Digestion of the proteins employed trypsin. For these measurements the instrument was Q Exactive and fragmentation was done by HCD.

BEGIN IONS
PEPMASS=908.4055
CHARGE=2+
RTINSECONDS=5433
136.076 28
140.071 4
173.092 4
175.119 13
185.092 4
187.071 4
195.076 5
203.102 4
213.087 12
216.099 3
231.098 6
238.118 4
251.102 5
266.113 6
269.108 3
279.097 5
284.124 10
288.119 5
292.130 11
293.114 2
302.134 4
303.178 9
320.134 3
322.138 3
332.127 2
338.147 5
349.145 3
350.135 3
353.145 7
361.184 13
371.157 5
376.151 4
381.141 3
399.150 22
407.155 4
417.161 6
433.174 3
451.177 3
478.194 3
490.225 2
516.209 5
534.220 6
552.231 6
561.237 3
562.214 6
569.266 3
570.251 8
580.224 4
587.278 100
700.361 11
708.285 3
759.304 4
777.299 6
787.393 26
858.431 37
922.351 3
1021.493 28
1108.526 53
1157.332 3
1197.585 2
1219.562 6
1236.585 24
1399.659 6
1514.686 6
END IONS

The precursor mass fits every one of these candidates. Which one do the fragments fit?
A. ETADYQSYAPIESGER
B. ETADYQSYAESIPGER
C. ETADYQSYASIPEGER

Option C. The number of matched b and y ions is 14 for A, 14 for B and 17 for C.

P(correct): 99%
Peaks accounted for:
y1: 175.119
y3: 361.184
y4: 490.225
y5: 587.278
y6: 700.361
y7: 787.393
y8: 858.431
y9: 1021.493
y10: 1108.526
y11: 1236.585
y12: 1399.659
y13: 1514.686
b2: 231.098
b3: 302.134
b4: 417.161
b5: 580.224
b6: 708.285
y5-H2O: 569.266
y5-NH3: 570.251
y11-NH3: 1219.562
b2-H2O: 213.087
b3-H2O: 284.124
b4-H2O: 399.150
b5-H2O: 562.214
b7-H2O: 777.299
a2: 203.102
a5: 552.231
internal TA: 173.092
internal AD: 187.071
internal QS: 216.099
internal SY: 251.102
internal DY: 279.097
internal TAD: 288.119
internal YQ: 292.130
internal SYA: 322.138
internal ADY: 350.135
internal DYQ: 407.155
internal ADYQ: 478.194
imm. Y: 136.076